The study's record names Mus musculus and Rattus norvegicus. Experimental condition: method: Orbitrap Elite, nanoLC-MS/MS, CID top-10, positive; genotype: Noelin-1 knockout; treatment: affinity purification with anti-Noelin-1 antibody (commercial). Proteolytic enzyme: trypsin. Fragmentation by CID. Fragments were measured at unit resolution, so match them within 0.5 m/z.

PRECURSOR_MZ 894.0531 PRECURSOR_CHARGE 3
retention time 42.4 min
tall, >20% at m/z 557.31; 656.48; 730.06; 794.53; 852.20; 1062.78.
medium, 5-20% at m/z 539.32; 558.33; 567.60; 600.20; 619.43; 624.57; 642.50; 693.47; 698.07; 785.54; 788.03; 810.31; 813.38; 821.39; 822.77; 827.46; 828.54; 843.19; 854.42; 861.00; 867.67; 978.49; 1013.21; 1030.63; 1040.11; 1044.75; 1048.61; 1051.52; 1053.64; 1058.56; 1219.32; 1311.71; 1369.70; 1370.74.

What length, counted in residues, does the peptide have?
Peptide length = 23 residues.

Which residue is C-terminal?
That is lysine (K).

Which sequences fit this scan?
1) YKDSAQKDDM(+15.99)IFEDC(+47.98)GNVPSEPK - high, 90%

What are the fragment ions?
- y5-H2O, 539.32
- y5, 557.31
- y5 iso1, 558.33
- y6 or b11²⁺, 656.48
- b6, 693.47
- b12²⁺, 730.06
- b13-H2O²⁺, 785.54
- b13²⁺, 794.53
- b7, 821.39
- y8, 827.46
- y8 iso1, 828.54
- b14-H2O²⁺, 843.19
- b14²⁺, 852.20
- y9, 978.49
- b17²⁺, 1013.21
- b9, 1051.52
- b18-H2O²⁺, 1053.64
- y18²⁺, 1058.56
- b18²⁺, 1062.78
- b21²⁺, 1219.32
- b11, 1311.71
- y12, 1369.70
- y12 iso1, 1370.74

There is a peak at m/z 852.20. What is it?
The ion observed at m/z 852.20 is b14²⁺. It represents the first 14 residues (YKDSAQKDDMIFED), charge 2+.

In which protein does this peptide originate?
Sodium/potassium-transporting ATPase subunit beta-1 (Atp1b1, P14094, Mus musculus), residues 112 to 134.

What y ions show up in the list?
y5, y8, y9, y12 and y18.

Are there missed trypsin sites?
2 skipped, after K2 and K7.